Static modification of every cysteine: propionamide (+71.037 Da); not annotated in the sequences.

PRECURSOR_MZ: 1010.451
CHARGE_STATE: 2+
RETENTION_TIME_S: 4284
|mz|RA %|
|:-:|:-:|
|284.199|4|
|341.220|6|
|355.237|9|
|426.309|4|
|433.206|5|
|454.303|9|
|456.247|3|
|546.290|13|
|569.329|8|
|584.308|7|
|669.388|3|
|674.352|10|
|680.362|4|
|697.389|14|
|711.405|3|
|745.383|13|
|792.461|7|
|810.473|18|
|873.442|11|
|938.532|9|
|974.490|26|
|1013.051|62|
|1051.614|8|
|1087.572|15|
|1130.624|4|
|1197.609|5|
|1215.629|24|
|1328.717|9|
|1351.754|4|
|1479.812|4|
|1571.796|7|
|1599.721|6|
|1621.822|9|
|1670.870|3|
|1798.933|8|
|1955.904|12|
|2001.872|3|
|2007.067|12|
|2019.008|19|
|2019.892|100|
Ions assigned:
y(6) 792.461
y(12) 1599.721
precursor 2019.892
Putative peptide: DAAYCFM[Oxidation]SDHYLEVLR - 60% / another sequence or form - 40%

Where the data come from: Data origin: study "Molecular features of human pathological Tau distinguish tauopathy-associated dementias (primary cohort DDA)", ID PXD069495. Species: Homo sapiens. The sample: material: cerebral cortex; clinical group: chronic traumatic encephalopathy; extract: sarkosyl-insoluble fraction. Peptides were generated by digestion with trypsin. Instrument: timsTOF Pro.